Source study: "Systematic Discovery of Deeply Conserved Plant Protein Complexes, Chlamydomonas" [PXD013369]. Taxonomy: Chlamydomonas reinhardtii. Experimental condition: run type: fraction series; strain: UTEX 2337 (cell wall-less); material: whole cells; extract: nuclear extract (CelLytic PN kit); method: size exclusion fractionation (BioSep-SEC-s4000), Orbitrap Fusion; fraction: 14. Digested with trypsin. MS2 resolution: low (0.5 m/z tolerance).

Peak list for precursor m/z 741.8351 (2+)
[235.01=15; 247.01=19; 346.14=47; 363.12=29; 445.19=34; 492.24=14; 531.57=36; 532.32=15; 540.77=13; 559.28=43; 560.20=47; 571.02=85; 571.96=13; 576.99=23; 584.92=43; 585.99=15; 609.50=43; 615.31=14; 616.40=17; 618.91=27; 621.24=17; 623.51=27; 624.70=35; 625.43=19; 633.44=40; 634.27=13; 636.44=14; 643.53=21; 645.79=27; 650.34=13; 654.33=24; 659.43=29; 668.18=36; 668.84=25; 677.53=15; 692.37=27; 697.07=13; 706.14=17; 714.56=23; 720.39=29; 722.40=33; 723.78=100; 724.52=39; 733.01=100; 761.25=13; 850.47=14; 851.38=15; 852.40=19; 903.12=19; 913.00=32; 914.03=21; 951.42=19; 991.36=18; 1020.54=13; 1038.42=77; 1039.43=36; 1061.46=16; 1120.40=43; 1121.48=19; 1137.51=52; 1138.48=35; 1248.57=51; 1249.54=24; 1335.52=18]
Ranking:
1) DMVVSTQTEEKSE (99%)
Modifications: none
Mass error: +0.1 ppm
Bonds covered: 11 of 12
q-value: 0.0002
Source protein: Uncharacterized protein (CHLRE_07g352850v5, A8IUC3)
Protein positions: 86-98
Protein's organism: Chlamydomonas reinhardtii
Observed mass: 1481.656 Da
Peak annotations: y2 (235.01), y3 (363.12), y4 (492.24), y5 (621.24), y6 (722.40), y7 (850.47), y8 (951.42), y9 (1038.42), y10 (1137.51), y11^2+ (618.91), b2 (247.01), b3 (346.14), b4 (445.19), b7 (761.25), b9 (991.36), b10 (1120.40), b11 (1248.57), b12 (1335.52), b6-H2O (615.31), parent-H2O^2+ (733.01), y9 isotope (1039.43), b10 isotope (1121.48), y10 isotope (1138.48), b11 isotope (1249.54)